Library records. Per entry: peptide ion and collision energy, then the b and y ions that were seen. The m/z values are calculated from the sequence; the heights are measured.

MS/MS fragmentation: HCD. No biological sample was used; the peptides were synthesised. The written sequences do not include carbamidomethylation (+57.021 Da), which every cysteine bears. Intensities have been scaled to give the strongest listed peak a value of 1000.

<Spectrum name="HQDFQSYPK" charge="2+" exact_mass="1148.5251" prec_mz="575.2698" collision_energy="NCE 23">
<mz>1012.473 906.374 884.415 769.388 743.311 656.279 622.320 528.220 506.740 494.261 407.229 381.152 266.125 244.166 147.113</mz>
<RelativeIntensity>814 715 739 135 128 83 46 43 102 79 93 132 475 1000 35</RelativeIntensity>
<assignment>"y8" "b7" "y7" "y6" "b6" "b5" "y5" "b4" "y8++" "y4" "y3" "b3" "b2" "y2" "y1"</assignment>
</Spectrum>

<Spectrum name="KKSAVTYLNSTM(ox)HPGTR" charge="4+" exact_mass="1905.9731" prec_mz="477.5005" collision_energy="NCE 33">
<mz>902.415 815.383 778.446 714.335 615.382 593.633 567.300 565.275 514.335 508.733 451.711 430.241 415.266 408.195 389.727 377.185 357.671 333.188 308.195 284.154 276.167 257.671 257.197 215.624 175.119 129.102</mz>
<RelativeIntensity>25 46 164 64 153 58 280 71 161 148 407 1000 64 164 90 40 71 79 24 71 49 25 62 50 307 495</RelativeIntensity>
<assignment>"y8" "y7" "b7" "y6" "b6" "y16+++" "y5" "y10++" "b5" "y9++" "y8++" "y4" "b4" "y7++" "b7++" "y10+++" "y6++" "y3" "b6++" "y5++" "y2" "b5++" "b2" "y4++" "y1" "b2++"</assignment>
</Spectrum>

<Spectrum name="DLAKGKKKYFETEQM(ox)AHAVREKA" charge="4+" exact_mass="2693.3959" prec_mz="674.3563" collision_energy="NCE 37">
<mz>977.478 913.431 881.495 833.944 831.899 822.769 810.458 758.365 756.392 693.843 673.399 654.869 602.362 590.348 503.294 485.272 435.282 405.733 300.155 229.118 218.150</mz>
<RelativeIntensity>147 289 475 160 234 161 722 148 312 196 1000 132 474 135 322 147 273 432 98 939 192</RelativeIntensity>
<assignment>"y16++" "y15++" "y8" "b14++" "y14++" "y21+++" "y7" "y13++" "y19+++" "y12++" "y6" "b11++" "y5" "b10++" "y4" "b5" "b8++" "y7++" "b3" "b2" "y2"</assignment>
</Spectrum>

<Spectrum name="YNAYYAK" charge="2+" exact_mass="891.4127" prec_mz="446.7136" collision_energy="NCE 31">
<mz>729.357 615.314 544.277 512.214 381.213 349.151 278.114 218.150 147.113</mz>
<RelativeIntensity>925 1000 394 92 767 386 430 575 321</RelativeIntensity>
<assignment>"y6" "y5" "y4" "b4" "y3" "b3" "b2" "y2" "y1"</assignment>
</Spectrum>

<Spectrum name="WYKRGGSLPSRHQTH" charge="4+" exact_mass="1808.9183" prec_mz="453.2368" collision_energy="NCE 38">
<mz>862.428 765.375 713.379 691.367 678.343 644.849 588.797 566.799 560.286 541.954 523.283 522.242 488.260 487.599 478.245 475.921 474.756 444.901 431.718 430.235 385.183 383.191 350.150 288.147 261.625 257.124 212.120 193.095 156.077 129.066</mz>
<RelativeIntensity>68 25 61 10 8 38 17 7 14 144 17 30 35 70 29 12 8 19 131 11 28 15 12 12 21 142 4 3 1000 3</RelativeIntensity>
<assignment>"y7" "y6" "b12++" "b5" "y5" "b11++" "y11++" "b10++" "y10++" "y14+++" "b9++" "y4" "y8++" "y13+++" "b3" "b12+++" "b8++" "y12+++" "y7++" "b11+++" "y3" "y6++" "b2" "y7+++" "y4++" "y2" "b4+++" "y3++" "y1" "y2++"</assignment>
</Spectrum>

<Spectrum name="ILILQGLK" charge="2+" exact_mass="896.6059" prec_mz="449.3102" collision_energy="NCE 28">
<mz>784.529 671.445 638.424 558.361 445.277 392.768 340.259 336.226 317.218 260.197 227.175 147.113</mz>
<RelativeIntensity>311 1000 7 279 74 20 36 30 56 10 343 20</RelativeIntensity>
<assignment>"y7" "y6" "b6" "y5" "y4" "y7++" "b3" "y6++" "y3" "y2" "b2" "y1"</assignment>
</Spectrum>

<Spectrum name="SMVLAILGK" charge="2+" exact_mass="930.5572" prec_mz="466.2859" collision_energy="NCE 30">
<mz>713.492 614.424 501.340 431.232 430.302 318.148 317.218 219.080 204.134 147.113</mz>
<RelativeIntensity>1000 853 451 49 107 240 189 892 155 259</RelativeIntensity>
<assignment>"y7" "y6" "y5" "b4" "y4" "b3" "y3" "b2" "y2" "y1"</assignment>
</Spectrum>

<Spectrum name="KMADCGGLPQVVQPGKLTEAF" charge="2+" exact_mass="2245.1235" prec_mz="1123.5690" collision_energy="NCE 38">
<mz>1413.774 1384.671 1256.613 1157.544 1089.594 1058.476 990.525 930.417 862.467 833.364 765.414 720.280 708.393 663.259 606.237 579.276 529.742 467.214 446.207 366.166 331.180 260.143 237.123 166.086</mz>
<RelativeIntensity>21 47 84 150 22 215 16 58 587 1000 71 261 97 57 67 29 54 17 299 18 191 83 83 100</RelativeIntensity>
<assignment>"y13" "b13" "b12" "b11" "y10" "b10" "y9" "b9" "y8" "b8" "y7" "b7" "y6" "b6" "b5" "b11++" "b10++" "y4" "b4" "y3" "b3" "b2" "y2" "y1"</assignment>
</Spectrum>

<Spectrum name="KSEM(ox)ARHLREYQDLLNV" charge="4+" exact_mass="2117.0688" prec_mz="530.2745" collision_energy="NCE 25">
<mz>943.981 887.439 830.897 667.671 629.656 591.962 554.267 519.283 515.925 485.250 345.213 232.129 173.092 118.086</mz>
<RelativeIntensity>52 212 71 527 418 1000 561 7 7 4 7 154 13 160</RelativeIntensity>
<assignment>"b15++" "b14++" "b13++" "b16+++" "b15+++" "b14+++" "b13+++" "y12+++" "b12+++" "b8++" "y3" "y2" "b3++" "y1"</assignment>
</Spectrum>